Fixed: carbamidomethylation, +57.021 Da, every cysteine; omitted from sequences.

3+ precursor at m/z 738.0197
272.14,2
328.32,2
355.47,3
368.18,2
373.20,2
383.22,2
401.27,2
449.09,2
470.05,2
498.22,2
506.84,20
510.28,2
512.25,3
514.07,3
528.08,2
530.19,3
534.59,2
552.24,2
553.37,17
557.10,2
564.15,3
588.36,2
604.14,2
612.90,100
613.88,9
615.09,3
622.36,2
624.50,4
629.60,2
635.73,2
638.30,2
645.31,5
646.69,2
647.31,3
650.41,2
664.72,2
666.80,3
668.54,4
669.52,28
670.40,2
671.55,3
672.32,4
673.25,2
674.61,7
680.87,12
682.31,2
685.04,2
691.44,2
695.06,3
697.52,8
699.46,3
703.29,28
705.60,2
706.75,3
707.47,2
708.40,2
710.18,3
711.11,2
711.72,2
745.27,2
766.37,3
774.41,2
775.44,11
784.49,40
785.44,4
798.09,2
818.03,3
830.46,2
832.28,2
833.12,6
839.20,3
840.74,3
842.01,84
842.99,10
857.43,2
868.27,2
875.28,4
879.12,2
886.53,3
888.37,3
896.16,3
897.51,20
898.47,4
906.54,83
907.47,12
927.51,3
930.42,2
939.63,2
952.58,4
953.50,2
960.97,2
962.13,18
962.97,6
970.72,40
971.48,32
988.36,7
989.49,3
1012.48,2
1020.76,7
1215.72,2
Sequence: GDVEEDETIPDSEQDIR(+6)PR(+6)
Confidence: 99%
Lower-ranked matches: none in contention
Modified residues: a heavy SILAC label on R17 and a heavy SILAC label on R19; Formula: C77[13C]12H142N26O39; Precursor error: +1.9 ppm; Explained intensity: 63%; Bonds covered: 10 of 18; Source protein: Transportin-1 (TNPO1, Q92973); Location: 328-346; Species: Homo sapiens; Precursor neutral mass: 2211.037 Da; Order not shown by the fragments: G1-D2, E7-T8, P10-D11, S12-Q14, I16-R19
Peak assignments:
| m/z | ion |
|---|---|
| 401.27 | b4 |
| 506.84 | y8 2+ |
| 530.19 | b5 |
| 553.37 | y4 |
| 612.90 | y10 2+ |
| 645.31 | b6 |
| 668.54 | y5 |
| 669.52 | y11 2+ |
| 680.87 | y17 3+ |
| 775.44 | y13-H2O 2+ |
| 784.49 | y13 2+ |
| 842.01 | y14 2+ |
| 875.28 | b8 |
| 897.51 | y15-H2O 2+ |
| 906.54 | y15 2+ |
| 962.13 | y16-H2O 2+ |
| 970.72 | y16 2+ |
| 988.36 | b9 |
| 989.49 | b9 M+1 |

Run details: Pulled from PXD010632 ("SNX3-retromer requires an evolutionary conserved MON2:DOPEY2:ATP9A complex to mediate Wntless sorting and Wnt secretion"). The sample material stems from Homo sapiens. Sample details: strain: RPE-1; material: cell lysate; extract: GFP nanotrap immunoprecipitation; silac channels: GFP (light), GFP-SNX3 (medium), GFP-SNX12 (heavy). Cleaved with trypsin. The instrument in this experiment was LTQ Orbitrap Velos; ions were fragmented by CID. The fragment scans are low resolution (about ±0.5 m/z).